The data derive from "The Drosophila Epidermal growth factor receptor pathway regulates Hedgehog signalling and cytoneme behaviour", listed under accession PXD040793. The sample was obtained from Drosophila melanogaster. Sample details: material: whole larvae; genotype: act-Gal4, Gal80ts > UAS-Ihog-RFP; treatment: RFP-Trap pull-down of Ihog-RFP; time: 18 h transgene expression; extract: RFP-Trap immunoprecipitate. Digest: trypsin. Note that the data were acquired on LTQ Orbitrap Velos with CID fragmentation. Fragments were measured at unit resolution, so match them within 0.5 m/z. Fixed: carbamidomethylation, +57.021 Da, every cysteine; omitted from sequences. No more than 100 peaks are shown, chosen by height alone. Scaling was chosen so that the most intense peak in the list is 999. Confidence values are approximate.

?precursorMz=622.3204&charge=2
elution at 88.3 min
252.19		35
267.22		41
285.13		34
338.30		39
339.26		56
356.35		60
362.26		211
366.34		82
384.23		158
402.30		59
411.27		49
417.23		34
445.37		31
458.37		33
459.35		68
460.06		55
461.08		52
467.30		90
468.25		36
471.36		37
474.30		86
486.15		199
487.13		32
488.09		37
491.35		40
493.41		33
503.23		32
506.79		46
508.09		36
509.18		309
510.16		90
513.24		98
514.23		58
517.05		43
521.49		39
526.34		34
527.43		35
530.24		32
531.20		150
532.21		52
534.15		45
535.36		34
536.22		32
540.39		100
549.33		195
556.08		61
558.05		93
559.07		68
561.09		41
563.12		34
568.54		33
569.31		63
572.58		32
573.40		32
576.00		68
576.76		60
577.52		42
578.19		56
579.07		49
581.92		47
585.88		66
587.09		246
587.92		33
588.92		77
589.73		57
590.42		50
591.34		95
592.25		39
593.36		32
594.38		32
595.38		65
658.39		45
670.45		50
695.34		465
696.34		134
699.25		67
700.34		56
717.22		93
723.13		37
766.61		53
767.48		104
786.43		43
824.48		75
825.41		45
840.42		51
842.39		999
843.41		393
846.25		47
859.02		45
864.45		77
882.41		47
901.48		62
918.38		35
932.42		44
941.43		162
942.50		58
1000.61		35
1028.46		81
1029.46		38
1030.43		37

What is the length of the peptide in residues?
A total of 12 residues.

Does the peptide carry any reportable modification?
No, there is none to report.

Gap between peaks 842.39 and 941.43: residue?
They sit 99.04 apart, and that matches valine (V) (residue mass 99.07).

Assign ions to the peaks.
[(362.26, "y_3"), (509.18, "y_4"), (695.34, "y_6"), (842.39, "y_7"), (941.43, "y_8"), (1028.46, "y_9"), (587.09, "y_11^2"), (882.41, "b_9"), (591.34, "y_5-NH3"), (285.13, "b_4-H2O"), (384.23, "b_5-H2O"), (531.20, "b_6-H2O"), (717.22, "b_8-H2O"), (864.45, "b_9-H2O"), (549.33, "b_6 or y_10-H2O^2"), (510.16, "y_4 13C"), (532.21, "b_6-H2O 13C"), (592.25, "y_5-NH3 13C"), (696.34, "y_6 13C"), (843.41, "y_7 13C"), (942.50, "y_8 13C"), (1029.46, "y_9 13C")]

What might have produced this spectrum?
{"AGSSVFSVFSQK": "near certain, 99%"}

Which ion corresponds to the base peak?
m/z 842.39 is assigned as y_7, that is, the last 7 residues (FSVFSQK), charge 1+.

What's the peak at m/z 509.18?
m/z 509.18: y_4, the last 4 residues (FSQK), charge 1+.

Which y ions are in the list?
y3, y4, y6, y7, y8, y9 and y11.